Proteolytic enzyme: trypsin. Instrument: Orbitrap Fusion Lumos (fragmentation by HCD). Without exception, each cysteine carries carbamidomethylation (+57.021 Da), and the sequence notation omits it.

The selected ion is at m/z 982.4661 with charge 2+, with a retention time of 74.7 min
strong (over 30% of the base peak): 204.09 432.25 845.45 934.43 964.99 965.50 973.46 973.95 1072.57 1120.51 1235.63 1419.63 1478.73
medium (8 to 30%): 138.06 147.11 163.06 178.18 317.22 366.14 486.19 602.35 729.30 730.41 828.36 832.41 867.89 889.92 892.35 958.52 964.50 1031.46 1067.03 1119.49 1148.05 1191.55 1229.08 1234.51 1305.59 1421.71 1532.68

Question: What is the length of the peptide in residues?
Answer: 18 residues long.

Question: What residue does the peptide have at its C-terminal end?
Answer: It is lysine (K).

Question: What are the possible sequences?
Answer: NADGQGWYNLDQGLN(deam)GIK
Probability correct: 99%

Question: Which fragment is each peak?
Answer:
mz,ion
147.11,y1
317.22,y3
432.25,y4
486.19,b5
602.35,y6
729.30,b7
730.41,y7
832.41,y15^2+
889.92,y16^2+
892.35,b8
958.52,y9
973.46,parent-18^2+
973.95,parent-17^2+
1072.57,y10
1119.49,b10
1234.51,b11
1235.63,y11
1421.71,y12
1478.73,y13
1532.68,b14